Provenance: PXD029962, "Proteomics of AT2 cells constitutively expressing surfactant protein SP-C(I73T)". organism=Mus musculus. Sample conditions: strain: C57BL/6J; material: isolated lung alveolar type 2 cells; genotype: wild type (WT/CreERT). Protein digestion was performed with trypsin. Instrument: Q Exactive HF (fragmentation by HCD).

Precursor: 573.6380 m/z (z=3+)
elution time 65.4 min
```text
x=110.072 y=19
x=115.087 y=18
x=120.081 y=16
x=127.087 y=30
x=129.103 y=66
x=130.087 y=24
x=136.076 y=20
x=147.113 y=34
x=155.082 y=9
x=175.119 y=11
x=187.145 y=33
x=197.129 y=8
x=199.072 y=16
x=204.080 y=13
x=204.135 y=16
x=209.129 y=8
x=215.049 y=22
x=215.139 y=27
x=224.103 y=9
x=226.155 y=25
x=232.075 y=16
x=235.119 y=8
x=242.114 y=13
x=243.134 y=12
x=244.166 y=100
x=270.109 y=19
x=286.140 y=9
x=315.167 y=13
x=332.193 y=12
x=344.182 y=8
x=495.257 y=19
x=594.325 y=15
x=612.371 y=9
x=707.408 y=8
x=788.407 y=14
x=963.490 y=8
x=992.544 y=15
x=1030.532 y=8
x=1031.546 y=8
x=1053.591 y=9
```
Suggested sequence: AC[+57.0215]TLELGPHQSPALPK
Certainty: 0.90
Formula: C75H123N21O23S | Calculated monoisotopic mass: 1717.8821 Da | Mass error: +5.8 ppm | Backbone bonds with an ion: 4 of 15 | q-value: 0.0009 | Protein match: FERM, ARHGEF and pleckstrin domain-containing protein 1 (Farp1, F8VPU2) | Measured neutral mass: 1717.892 Da | Order not fixed by the main ion series: A1-C2, T3-Q10, S11-L14
What each peak is:
* 147.113 = y1
* 244.166 = y2
* 612.371 = y6
* 232.075 = b2
* 129.103 = y1-H2O
* 130.087 = y1-NH3
* 226.155 = y2-H2O
* 204.080 = a2
* 344.182 = internal TLE
* 110.072 = H immonium